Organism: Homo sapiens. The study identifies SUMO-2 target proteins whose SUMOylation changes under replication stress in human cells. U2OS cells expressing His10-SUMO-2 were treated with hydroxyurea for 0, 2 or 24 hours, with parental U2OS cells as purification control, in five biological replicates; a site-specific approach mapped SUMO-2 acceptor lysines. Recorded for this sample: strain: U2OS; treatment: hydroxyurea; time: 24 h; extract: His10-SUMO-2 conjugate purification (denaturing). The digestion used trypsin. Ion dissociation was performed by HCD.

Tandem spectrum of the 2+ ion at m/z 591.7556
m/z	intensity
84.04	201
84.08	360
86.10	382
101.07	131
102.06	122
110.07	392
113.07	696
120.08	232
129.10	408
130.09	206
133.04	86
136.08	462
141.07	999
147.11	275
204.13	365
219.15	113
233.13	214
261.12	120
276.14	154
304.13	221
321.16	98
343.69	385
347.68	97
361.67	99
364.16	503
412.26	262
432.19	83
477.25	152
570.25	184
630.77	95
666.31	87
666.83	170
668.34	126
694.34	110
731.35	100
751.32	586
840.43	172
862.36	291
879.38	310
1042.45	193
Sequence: (+43.01)-PYQC(+57.02)NIC(+57.02)GK [99%]
Modifications: carbamylation on the N-terminus, carbamidomethylation on C4 and carbamidomethylation on C7 | Molecular formula: C48H75N15O16S2 | Monoisotopic mass: 1181.4958 Da | Precursor error: +0.7 ppm | Explained intensity: 69% | Backbone bonds with an ion: 7 of 8 | Residues the ladder does not order: C4-N5
Explained peaks:
84.04	201	imm Q-NH3
84.08	360	imm K-NH3
86.10	382	imm L/I
101.07	131	imm Q
102.06	122	n/a
110.07	392	n/a
113.07	696	a1
120.08	232	n/a
129.10	408	y1-H2O
130.09	206	y1-NH3
133.04	86	imm C(cam)
136.08	462	imm Y
141.07	999	b1
147.11	275	y1
204.13	365	y2
219.15	113	n/a
233.13	214	n/a
261.12	120	n/a
276.14	154	a2
304.13	221	b2
321.16	98	n/a
343.69	385	n/a
347.68	97	n/a
361.67	99	n/a
364.16	503	y3
412.26	262	n/a
432.19	83	b3
477.25	152	y4
570.25	184	n/a
630.77	95	n/a
666.31	87	n/a
666.83	170	n/a
668.34	126	n/a
694.34	110	n/a
731.35	100	n/a
751.32	586	y6
840.43	172	n/a
862.36	291	y7-NH3
879.38	310	y7
1042.45	193	y8